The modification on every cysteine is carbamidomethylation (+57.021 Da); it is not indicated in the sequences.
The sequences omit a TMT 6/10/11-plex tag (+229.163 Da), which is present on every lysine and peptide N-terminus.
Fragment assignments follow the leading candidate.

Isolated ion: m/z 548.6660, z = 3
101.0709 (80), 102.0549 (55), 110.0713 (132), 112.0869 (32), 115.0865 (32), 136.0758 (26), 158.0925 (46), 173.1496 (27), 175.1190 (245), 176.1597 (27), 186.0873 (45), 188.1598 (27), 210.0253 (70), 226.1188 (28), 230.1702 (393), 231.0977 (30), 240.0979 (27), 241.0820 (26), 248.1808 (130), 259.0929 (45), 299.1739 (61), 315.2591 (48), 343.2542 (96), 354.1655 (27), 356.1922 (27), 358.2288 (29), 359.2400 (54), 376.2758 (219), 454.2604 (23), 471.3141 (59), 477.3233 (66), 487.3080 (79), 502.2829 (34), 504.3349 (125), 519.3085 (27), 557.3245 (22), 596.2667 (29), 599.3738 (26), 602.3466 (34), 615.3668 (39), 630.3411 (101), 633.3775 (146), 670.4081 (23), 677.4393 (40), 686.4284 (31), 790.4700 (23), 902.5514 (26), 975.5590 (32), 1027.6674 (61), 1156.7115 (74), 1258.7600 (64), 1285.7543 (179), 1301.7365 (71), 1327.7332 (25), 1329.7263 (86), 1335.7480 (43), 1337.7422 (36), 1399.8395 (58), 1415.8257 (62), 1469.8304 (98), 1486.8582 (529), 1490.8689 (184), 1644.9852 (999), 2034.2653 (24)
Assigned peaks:
tag ion: 230.1702
y1: 175.1190
b7: 1285.7543
b1: 343.2542
imm. Q: 101.0709
b6: 1156.7115
y9: 1301.7365
b5: 1027.6674
b2: 471.3141
imm. E: 102.0549
y3: 359.2400
a1: 315.2591
y1-NH3: 158.0925
imm. R-NH3: 112.0869
b3: 599.3738
b4: 670.4081
Top hit: LQQAKEELAR
Estimated confidence: 99%
Elemental formula: C66[13C]8H128N18[15N]2O21; Calculated monoisotopic mass: 1642.9772 Da; Mass error: -0.6 ppm; Matched intensity: 27%; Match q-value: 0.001; Order not shown by the fragments: L8-A9

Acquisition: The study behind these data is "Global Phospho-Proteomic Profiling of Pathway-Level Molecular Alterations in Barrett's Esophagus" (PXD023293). Sample from Homo sapiens. Experimental condition: material: esophageal biopsy; multiplexed: Barrett's esophagus, paired adjacent normal and non-Barrett's control biopsies. Enzymatic digestion was performed using trypsin. Analysis was carried out on Q Exactive HF-X. The peak lists were processed by MaxQuant, which moves fragments of known charge to their 1+ m/z.